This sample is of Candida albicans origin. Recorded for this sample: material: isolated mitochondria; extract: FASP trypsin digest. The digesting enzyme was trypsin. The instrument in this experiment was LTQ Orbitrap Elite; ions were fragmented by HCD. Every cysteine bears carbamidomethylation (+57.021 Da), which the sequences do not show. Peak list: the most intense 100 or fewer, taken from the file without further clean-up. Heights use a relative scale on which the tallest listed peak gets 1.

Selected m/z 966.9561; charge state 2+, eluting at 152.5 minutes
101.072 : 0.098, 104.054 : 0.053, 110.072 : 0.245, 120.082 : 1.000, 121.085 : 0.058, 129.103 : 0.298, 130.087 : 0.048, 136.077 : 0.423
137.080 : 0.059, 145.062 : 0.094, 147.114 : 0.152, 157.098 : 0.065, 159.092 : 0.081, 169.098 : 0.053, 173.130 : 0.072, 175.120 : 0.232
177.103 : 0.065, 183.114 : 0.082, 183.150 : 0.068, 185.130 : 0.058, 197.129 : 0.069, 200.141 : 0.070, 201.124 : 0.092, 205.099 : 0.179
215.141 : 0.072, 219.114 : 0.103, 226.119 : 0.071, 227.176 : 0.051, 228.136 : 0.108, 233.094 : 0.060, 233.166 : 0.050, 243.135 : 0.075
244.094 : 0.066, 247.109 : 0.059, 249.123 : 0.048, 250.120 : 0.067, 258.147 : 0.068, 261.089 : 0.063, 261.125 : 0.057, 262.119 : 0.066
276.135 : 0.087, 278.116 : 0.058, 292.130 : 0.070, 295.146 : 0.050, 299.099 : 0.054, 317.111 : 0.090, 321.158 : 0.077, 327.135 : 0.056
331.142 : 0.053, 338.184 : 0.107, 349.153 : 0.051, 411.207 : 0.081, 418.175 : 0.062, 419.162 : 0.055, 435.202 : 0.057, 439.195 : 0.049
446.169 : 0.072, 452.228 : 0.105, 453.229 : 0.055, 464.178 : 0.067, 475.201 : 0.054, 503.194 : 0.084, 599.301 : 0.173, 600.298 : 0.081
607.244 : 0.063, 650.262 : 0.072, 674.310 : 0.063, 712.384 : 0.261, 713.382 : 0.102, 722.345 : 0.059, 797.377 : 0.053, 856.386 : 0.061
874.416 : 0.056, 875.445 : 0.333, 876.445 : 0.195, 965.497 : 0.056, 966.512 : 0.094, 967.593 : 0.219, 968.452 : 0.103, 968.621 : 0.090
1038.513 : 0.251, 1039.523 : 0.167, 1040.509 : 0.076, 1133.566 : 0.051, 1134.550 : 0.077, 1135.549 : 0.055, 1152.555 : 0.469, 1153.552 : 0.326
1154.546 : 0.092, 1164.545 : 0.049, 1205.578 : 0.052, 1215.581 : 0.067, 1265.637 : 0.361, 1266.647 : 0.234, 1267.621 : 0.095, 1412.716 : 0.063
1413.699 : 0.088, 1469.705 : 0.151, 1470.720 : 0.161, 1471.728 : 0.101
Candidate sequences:
#1 FGSGDGFLNYYLFNYR - almost certain, 99%
Chemical formula: C93H121N21O25
Precursor mass error: +6.9 ppm
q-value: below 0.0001
Protein match: Glycylpeptide N-tetradecanoyltransferase (NMT1, P30418)
Position in protein: 408-423
Organism: Candida albicans
Stretches of unproven order: F1-G2
Assigned peaks: Imm-F (120.082); Imm-F 13C (121.085); Imm-Y (136.077); Imm-Y 13C (137.080); internal GS (145.062); y1 (175.120); a2 (177.103); internal LN-CO (200.141); b2 (205.099); internal LN (228.136); internal NY-CO (250.120); internal FN (262.119); internal NY (278.116); b3 (292.130); internal GSGD (317.111); y2-NH3 (321.158); internal YY (327.135); b4-H2O (331.142); y2 (338.184); b4 (349.153); y3-NH3 (435.202); b5-H2O (446.169); y3 (452.228); y3 13C (453.229); b5 (464.178); b6-H2O (503.194); y4 (599.301); b7-H2O (650.262); y5 (712.384); y5 13C (713.382); y14-NH3^2+ (856.386); y6 (875.445); y6 13C (876.445); y7 (1038.513); y7 13C (1039.523); y8 (1152.555); y8 13C (1153.552); y8 13C2 (1154.546); y9 (1265.637); y9 13C (1266.647); y10 (1412.716)